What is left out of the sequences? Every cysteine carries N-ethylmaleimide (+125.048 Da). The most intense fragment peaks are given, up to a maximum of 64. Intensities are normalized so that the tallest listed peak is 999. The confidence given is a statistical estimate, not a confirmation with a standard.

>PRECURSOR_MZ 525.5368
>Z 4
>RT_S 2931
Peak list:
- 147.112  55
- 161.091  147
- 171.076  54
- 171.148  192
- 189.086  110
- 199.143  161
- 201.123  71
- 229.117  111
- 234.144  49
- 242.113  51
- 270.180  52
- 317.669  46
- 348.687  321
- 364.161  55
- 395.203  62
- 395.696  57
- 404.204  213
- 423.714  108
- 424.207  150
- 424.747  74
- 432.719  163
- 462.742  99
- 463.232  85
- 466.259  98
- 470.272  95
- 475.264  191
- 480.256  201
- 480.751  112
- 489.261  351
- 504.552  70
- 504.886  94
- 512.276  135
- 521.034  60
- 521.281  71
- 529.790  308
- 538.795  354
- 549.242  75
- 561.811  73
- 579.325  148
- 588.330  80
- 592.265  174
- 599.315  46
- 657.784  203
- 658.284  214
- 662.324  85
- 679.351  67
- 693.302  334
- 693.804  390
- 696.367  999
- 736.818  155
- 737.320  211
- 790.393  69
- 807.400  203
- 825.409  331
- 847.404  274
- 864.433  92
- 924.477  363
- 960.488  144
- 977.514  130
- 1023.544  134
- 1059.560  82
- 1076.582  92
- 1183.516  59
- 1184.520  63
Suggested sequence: QQAHTLQGLVVVEPEHVSK [0.99]
Modified residues: none
Monoisotopic mass: 2098.1171 Da
Precursor error: +0.5 ppm
Matched intensity: 70%
Backbone bonds with an ion: 12 of 18
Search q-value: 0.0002
Order taken from the database: Q1-L6, H16-V17
Peak annotations: y1 = 147.112 | y2 = 234.144 | y4 = 470.272 | y5 = 599.315 | y6 = 696.367 | y6^2 = 348.687 | y7 = 825.409 | y8 = 924.477 | y8^2 = 462.742 | y9 = 1023.544 | y9^2 = 512.276 | y10^2 = 561.811 | b6 = 679.351 | b7^2 = 404.204 | b8 = 864.433 | b8^2 = 432.719 | b9 = 977.514 | b9^2 = 489.261 | b10 = 1076.582 | b10^2 = 538.795 | b11^2 = 588.330 | b5-NH3 = 549.242 | b6-NH3 = 662.324 | b7-H2O^2 = 395.203 | b7-NH3^2 = 395.696 | b8-NH3 = 847.404 | b8-H2O^2 = 423.714 | b8-NH3^2 = 424.207 | b9-NH3 = 960.488 | b9-H2O^2 = 480.256 | b9-NH3^2 = 480.751 | b10-NH3 = 1059.560 | b10-H2O^2 = 529.790 | b11-H2O^2 = 579.325 | precursor-H2O^4 = 521.034 | precursor-NH3^4 = 521.281 | int(VV-CO) = 171.148 | int(VV) = 199.143 | int(VE-CO) = 201.123 | int(VE) = 229.117 | int(GLV) = 270.180 | int(PEH) = 364.161 | int(PEHV) = 463.232

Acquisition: The study covers Yarrowia lipolytica and Rhodotorula toruloides. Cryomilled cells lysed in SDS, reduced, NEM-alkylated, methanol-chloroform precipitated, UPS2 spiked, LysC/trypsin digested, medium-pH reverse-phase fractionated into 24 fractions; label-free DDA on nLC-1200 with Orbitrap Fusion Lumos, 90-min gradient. Sample details: strain: IFO0880; material: cells; method: label-free data-dependent acquisition, Orbitrap Fusion Lumos. Digested with trypsin. Fragmentation = HCD.